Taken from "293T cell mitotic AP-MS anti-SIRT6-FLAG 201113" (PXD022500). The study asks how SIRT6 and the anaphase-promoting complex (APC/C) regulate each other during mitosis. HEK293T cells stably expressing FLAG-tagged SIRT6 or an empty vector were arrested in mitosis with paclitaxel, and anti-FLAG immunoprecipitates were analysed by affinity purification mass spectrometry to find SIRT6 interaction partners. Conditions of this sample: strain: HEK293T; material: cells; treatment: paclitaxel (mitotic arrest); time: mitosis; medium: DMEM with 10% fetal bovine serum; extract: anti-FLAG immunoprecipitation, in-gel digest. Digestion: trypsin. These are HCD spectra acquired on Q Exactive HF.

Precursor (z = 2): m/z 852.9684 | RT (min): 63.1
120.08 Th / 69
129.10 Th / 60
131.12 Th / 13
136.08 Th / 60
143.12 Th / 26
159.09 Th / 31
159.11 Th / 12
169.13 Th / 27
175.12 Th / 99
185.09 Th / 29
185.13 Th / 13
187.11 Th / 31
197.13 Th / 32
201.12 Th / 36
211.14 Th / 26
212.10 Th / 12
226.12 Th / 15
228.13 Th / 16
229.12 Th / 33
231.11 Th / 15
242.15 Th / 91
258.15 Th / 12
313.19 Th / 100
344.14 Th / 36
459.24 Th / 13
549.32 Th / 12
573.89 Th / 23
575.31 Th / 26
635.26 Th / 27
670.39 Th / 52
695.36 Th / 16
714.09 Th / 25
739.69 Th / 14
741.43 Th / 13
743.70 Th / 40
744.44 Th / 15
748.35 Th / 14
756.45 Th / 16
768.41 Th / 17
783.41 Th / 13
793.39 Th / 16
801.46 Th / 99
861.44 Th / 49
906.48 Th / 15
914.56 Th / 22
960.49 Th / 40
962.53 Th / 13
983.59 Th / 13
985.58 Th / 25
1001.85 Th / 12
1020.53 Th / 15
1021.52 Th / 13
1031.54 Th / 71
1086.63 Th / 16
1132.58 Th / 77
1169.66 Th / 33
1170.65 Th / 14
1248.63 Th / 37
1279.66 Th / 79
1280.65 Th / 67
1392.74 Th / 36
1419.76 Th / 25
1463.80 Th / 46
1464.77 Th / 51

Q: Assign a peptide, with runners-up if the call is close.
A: LQALFTAVLLSEEDR (probable, 90%)

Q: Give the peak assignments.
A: 175.12 -> y1+, 635.26 -> y5+, 748.35 -> y6+, 861.44 -> y7+, 960.49 -> y8+, 1031.54 -> y9+, 1132.58 -> y10+, 1279.66 -> y11+, 1392.74 -> y12+, 242.15 -> b2+, 313.19 -> b3+, 120.08 -> F immonium

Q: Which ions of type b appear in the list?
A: b2 and b3.

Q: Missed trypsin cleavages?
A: There are none.

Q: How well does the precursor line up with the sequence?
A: m/z (calc) = 852.9620; error = +7.5 ppm.